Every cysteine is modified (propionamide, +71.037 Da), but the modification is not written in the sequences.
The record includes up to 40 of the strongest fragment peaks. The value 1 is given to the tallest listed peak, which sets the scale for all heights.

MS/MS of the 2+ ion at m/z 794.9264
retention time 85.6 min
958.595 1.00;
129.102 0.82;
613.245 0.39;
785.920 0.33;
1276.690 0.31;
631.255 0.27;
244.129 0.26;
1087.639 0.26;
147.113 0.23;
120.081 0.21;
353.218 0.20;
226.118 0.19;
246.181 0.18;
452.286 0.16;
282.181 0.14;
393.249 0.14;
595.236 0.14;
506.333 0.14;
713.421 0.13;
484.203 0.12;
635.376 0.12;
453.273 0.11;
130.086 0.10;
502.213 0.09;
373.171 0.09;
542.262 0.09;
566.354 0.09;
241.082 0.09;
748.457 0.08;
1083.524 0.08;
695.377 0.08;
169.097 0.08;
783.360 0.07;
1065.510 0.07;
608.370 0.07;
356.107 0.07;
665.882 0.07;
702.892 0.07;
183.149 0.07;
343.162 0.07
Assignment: EEDKEPIIELFVK (confident, 99%)
Mods: none | Formula: C73H117N15O24 | Calculated mass: 1587.8396 Da | Bonds covered: 10 of 12 | Protein's organism: Bos taurus | Measured neutral mass: 1587.838 Da
Fragment matches:
958.595 1.00 (y8);
129.102 0.82 (y1-18);
613.245 0.39 (b5-18);
785.920 0.33 (p-18^2);
1276.690 0.31 (?);
631.255 0.27 (b5);
244.129 0.26 (int DK);
1087.639 0.26 (y9);
147.113 0.23 (y1);
120.081 0.21 (imm F);
353.218 0.20 (?);
226.118 0.19 (?);
246.181 0.18 (y2);
452.286 0.16 (?);
282.181 0.14 (?);
393.249 0.14 (y3);
595.236 0.14 (?);
506.333 0.14 (y4);
713.421 0.13 (int PIIELF);
484.203 0.12 (b4-18);
635.376 0.12 (y5);
453.273 0.11 (int EPII);
130.086 0.10 (y1-17);
502.213 0.09 (b4);
373.171 0.09 (int EDK);
542.262 0.09 (b9^2);
566.354 0.09 (int PIIEL);
241.082 0.09 (b2-18);
748.457 0.08 (y6);
1083.524 0.08 (b9);
695.377 0.08 (?);
169.097 0.08 (?);
783.360 0.07 (?);
1065.510 0.07 (b9-18);
608.370 0.07 (y10^2);
356.107 0.07 (b3-18);
665.882 0.07 (y11^2);
702.892 0.07 (?);
183.149 0.07 (?);
343.162 0.07 (?)

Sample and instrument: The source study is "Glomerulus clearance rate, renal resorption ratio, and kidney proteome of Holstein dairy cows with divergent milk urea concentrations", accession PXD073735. The sample was prepared from Bos taurus. Experimental condition: strain: German Holstein; material: kidney cortex and medulla; medium: total mixed ration, 15% crude protein. Enzymatic digestion was performed using trypsin. MS used: Q Exactive HF.